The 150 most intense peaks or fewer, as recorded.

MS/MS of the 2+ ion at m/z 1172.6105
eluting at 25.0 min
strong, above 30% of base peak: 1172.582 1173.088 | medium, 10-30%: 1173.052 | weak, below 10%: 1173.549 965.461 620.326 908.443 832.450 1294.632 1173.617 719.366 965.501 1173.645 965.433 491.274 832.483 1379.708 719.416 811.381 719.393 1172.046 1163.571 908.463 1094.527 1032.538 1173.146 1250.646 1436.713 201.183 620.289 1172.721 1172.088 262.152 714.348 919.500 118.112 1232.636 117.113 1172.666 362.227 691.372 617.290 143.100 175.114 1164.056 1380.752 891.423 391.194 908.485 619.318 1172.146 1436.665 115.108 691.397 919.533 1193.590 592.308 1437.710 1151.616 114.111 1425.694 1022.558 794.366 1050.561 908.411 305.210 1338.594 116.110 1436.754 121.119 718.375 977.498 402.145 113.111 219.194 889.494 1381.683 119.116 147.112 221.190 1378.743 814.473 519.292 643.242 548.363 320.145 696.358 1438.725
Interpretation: (itraq8)-GEEVISMTVEGPPPPEESR, confident, 99%
Mods: an iTRAQ 8-plex tag on the N-terminus | Molecular formula: C93[13C]7H162N25[15N]O36S | Calculated mass: 2343.1571 Da | Error: +21.0 ppm | Bond coverage: 15 of 18 | Neutral mass: 2343.206 Da
Assignments:
* 262.15 = y2
* 391.19 = y3
* 617.29 = y5
* 714.35 = y6
* 811.38 = y7
* 908.44 = y8
* 965.46 = y9
* 1094.53 = y10
* 1193.59 = y11
* 1294.63 = y12
* 1425.69 = y13
* 491.27 = b2
* 620.33 = b3
* 719.39 = b4
* 832.48 = b5
* 919.50 = b6
* 1050.56 = b7
* 1151.62 = b8
* 1250.65 = b9
* 1379.71 = b10
* 1436.71 = b11
* 794.37 = y7-NH3
* 891.42 = y8-NH3
* 814.47 = b5-H2O
* 1032.54 = b7-H2O
* 1232.64 = b9-H2O
* 691.40 = a4
* 1022.56 = a7
* 1163.57 = p-H2O++
* 1164.06 = p-NH3++
* 1172.58 = p++
* 113.11 = tag reporter
* 114.11 = tag reporter
* 115.11 = tag reporter
* 116.11 = tag reporter
* 117.11 = tag reporter
* 118.11 = tag reporter
* 119.12 = tag reporter
* 121.12 = tag reporter
* 1437.71 = b11 M+1
* 1438.73 = b11 M+2

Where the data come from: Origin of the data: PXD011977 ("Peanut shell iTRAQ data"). The sample under study is from Arachis hypogaea. Experimental condition: run type: fraction series; material: shell; extract: high-pH reversed-phase peptide fraction; itraq channels: mixed treatment conditions. Proteolysis: trypsin. Data acquired on TripleTOF 5600.